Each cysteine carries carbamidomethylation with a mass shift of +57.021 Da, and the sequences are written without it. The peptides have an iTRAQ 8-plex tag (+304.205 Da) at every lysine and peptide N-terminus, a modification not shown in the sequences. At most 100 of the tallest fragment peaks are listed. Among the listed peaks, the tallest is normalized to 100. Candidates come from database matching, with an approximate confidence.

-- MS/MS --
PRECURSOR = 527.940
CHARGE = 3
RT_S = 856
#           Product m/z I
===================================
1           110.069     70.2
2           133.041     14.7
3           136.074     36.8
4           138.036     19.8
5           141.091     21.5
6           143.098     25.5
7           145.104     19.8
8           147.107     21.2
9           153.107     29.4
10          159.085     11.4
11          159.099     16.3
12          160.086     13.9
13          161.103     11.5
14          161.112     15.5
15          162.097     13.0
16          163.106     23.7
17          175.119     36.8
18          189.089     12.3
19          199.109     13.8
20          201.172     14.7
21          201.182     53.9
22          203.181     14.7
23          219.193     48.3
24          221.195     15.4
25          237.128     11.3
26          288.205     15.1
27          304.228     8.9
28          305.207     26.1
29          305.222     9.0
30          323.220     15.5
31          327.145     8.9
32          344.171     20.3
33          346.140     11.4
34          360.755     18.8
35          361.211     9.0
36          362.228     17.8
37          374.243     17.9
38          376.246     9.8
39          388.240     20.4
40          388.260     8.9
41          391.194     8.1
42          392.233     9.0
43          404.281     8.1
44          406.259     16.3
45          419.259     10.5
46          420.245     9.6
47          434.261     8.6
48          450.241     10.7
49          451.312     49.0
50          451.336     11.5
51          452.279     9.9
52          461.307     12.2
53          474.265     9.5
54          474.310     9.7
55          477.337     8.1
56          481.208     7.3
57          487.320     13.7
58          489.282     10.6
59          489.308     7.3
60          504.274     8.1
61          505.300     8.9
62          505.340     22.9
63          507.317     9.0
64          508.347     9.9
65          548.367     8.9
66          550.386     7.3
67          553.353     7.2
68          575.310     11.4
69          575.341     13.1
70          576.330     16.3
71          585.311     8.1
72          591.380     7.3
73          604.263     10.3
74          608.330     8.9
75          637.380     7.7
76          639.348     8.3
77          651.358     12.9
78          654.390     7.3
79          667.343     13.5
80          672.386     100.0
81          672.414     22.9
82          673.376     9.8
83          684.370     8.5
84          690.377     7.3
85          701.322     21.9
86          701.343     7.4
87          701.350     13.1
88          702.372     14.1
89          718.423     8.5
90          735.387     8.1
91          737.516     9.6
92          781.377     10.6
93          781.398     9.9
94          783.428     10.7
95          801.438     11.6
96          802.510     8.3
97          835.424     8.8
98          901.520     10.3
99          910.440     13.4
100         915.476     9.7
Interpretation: TTCNEPTIWR, probability 0.99
Elemental formula: C61[13C]7H108N19[15N]O21S
Theoretical neutral mass: 1580.7924 Da
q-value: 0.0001
Source protein: Uncharacterized protein (Ahy_A05g023646, A0A445D4P4)
Order not fixed by the main ion series: T7-W9
Matched peaks: y5 (672.39) | y1 (175.12) | y2-NH3 (344.17) | b1 (406.26) | b3 (667.34) | b5 (910.44) | y4 (575.34) | y6 (801.44) | y6-H2O (783.43) | b4 (781.38) | y7 (915.48) | b2 (507.32) | a3 (639.35) | b2-H2O (489.31)

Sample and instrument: Biological source: Arachis hypogaea. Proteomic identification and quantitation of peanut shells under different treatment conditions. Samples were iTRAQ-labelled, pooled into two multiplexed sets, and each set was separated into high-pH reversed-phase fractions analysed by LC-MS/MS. Experimental condition: run type: fraction series; material: shell; extract: high-pH reversed-phase peptide fraction; itraq channels: mixed treatment conditions. The proteins were cleaved with trypsin. Spectra from TripleTOF 5600.